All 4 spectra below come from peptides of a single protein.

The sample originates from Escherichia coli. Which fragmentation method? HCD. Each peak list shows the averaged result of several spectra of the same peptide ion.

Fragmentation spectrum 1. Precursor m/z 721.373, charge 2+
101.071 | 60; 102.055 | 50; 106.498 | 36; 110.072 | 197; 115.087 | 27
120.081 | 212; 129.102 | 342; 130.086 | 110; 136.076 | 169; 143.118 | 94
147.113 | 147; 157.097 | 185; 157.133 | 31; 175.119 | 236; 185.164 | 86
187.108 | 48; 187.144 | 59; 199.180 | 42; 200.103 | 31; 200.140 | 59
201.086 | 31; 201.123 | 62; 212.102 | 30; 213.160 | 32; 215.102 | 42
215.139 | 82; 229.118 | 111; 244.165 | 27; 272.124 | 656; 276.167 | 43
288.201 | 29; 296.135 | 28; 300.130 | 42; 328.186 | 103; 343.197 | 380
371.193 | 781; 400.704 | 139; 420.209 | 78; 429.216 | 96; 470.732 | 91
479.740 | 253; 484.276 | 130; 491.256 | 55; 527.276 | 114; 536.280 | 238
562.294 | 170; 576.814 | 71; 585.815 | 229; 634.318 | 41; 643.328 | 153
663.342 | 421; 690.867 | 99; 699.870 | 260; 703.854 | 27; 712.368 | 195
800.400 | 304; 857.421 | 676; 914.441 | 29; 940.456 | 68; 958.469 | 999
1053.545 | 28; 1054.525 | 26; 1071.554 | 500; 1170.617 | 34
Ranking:
1. [+43.0058]-LDVLTGHTATNTR: 99%
Peak annotations: {"imm. H": 110.072, "a1": 129.102, "b1": 157.097, "y1": 175.119, "int VL-28": 185.164, "int DV-28": 187.108, "int LT-28": 187.144, "int VL": 213.160, "int DV": 215.102, "int LT": 215.139, "b2": 272.124, "y2": 276.167, "int TGH": 296.135, "int DVL": 328.186, "a3": 343.197, "b3": 371.193, "y7(2+)": 400.704, "y8-18(2+)": 420.209, "y8(2+)": 429.216, "y9-18(2+)": 470.732, "y9(2+)": 479.740, "b4": 484.276, "y4": 491.256, "y10-18(2+)": 527.276, "y10(2+)": 536.280, "y5": 562.294, "y11-18(2+)": 576.814, "y11(2+)": 585.815, "b12(2+)": 634.318, "y12(2+)": 643.328, "y6": 663.342, "prec-18(2+)": 712.368, "y7": 800.400, "y8": 857.421, "y9-18": 940.456, "y9": 958.469, "y10-18": 1053.545, "y10-17": 1054.525, "y10": 1071.554, "y11": 1170.617}

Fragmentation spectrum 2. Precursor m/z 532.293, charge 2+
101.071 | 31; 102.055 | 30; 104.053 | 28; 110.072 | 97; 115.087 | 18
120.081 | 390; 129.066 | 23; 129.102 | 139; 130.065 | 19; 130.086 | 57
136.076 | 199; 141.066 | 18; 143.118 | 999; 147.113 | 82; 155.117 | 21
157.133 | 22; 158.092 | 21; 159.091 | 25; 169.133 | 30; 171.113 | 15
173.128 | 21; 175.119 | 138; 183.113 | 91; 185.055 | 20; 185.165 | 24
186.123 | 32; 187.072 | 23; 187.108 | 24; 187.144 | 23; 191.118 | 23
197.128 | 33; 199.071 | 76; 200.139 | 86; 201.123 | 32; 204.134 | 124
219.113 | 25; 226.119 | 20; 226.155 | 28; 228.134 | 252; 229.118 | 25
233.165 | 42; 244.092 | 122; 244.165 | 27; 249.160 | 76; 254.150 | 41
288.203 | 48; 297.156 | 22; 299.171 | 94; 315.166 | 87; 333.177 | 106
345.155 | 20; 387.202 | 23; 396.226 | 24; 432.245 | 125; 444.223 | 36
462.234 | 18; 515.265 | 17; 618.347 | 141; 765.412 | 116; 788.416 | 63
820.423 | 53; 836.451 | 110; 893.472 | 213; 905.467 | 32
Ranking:
1. [+57.0215]-LGAFSVVEGK: 99%
Peak annotations: {"int GA-28": 101.071, "imm. E": 102.055, "imm. F": 120.081, "int GA": 129.066, "y1-18": 129.102, "y1-17": 130.086, "a1": 143.118, "y1": 147.113, "b1": 171.113, "y2-18": 186.123, "int EG": 187.072, "y2-17": 187.108, "int AF-28": 191.118, "a2": 200.139, "int VE-28": 201.123, "y2": 204.134, "int AF": 219.113, "b2": 228.134, "int VE": 229.118, "b3": 299.171, "y3-18": 315.166, "y3": 333.177, "y4": 432.245, "b5-18": 515.265, "y6": 618.347, "y7": 765.412, "y8": 836.451, "y9": 893.472}

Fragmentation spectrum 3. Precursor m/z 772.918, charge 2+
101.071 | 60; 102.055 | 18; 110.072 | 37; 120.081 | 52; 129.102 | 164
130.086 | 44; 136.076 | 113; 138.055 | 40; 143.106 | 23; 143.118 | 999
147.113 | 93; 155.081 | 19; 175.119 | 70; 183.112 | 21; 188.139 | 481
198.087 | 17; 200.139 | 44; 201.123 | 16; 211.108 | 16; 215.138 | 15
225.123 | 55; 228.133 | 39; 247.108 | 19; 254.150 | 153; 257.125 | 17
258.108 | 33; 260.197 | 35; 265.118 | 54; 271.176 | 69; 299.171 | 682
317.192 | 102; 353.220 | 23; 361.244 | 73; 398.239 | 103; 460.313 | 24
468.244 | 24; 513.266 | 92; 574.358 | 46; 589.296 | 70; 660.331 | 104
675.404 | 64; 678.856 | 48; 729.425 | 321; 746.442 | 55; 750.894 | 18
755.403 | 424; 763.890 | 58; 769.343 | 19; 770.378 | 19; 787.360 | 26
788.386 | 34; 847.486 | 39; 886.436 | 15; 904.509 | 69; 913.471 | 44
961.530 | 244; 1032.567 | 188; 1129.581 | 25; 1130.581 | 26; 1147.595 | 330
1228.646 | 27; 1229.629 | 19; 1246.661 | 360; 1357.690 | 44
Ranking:
1. [+57.0215]-LQVDAGGTATNVTLK: 99%
Peak annotations: {"imm. Q": 101.071, "y1-18": 129.102, "y1-17": 130.086, "a1": 143.118, "y1": 147.113, "int VT-18": 183.112, "int QV-28": 200.139, "int VT": 201.123, "int TL": 215.138, "int QV": 228.133, "y2": 260.197, "a2": 271.176, "b2": 299.171, "y3": 361.244, "b3": 398.239, "y4": 460.313, "b4": 513.266, "y5": 574.358, "y6": 675.404, "y14-18(2+)": 678.856, "y7": 746.442, "y8": 847.486, "y9": 904.509, "y10": 961.530, "y11": 1032.567, "y12-18": 1129.581, "y12-18 13C": 1130.581, "y12": 1147.595, "y13-18": 1228.646, "y13-17": 1229.629, "y13": 1246.661, "y14-17": 1357.690}

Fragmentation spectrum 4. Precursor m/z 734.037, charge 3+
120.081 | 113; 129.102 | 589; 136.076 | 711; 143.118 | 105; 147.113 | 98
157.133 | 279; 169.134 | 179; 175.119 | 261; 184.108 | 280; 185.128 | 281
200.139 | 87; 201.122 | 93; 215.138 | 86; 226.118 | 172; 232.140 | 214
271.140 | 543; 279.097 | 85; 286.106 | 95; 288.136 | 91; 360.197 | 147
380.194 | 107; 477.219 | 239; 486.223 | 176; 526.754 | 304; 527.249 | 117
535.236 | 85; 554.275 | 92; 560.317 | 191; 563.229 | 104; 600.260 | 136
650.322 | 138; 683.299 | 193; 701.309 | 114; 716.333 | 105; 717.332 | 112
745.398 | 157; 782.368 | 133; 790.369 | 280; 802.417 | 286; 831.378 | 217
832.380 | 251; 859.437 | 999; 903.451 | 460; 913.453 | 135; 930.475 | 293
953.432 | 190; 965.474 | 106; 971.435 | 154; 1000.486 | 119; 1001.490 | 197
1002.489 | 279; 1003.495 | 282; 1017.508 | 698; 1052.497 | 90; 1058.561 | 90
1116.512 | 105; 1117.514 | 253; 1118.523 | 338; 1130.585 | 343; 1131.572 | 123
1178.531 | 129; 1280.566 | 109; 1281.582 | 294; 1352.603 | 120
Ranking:
1. [+57.0215]-VNPGGSVSDTVISAGGGQSLQGR: 99%
Peak annotations: {"a1": 129.102, "y1": 175.119, "int TV": 201.122, "y2": 232.140, "b2": 271.140, "y3": 360.197, "y5": 560.317, "b7-18": 650.322, "y7": 745.398, "y8": 802.417, "y9": 859.437, "y10-17": 913.453, "y10": 930.475, "b10-18": 953.432, "y21(2+)": 965.474, "b10": 971.435, "y11-17": 1000.486, "y11": 1017.508, "b11-18": 1052.497, "y12": 1130.585, "y12 13C": 1131.572}

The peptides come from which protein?
Antigen 43 (flu, P39180).

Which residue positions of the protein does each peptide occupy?
VNPGGSVSDTVISAGGGQSLQGR (123-145), LQVDAGGTATNVTLK (295-309), LGAFSVVEGK (328-337), LDVLTGHTATNTR (349-361).

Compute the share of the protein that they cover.
6% (61 of 1039 residues).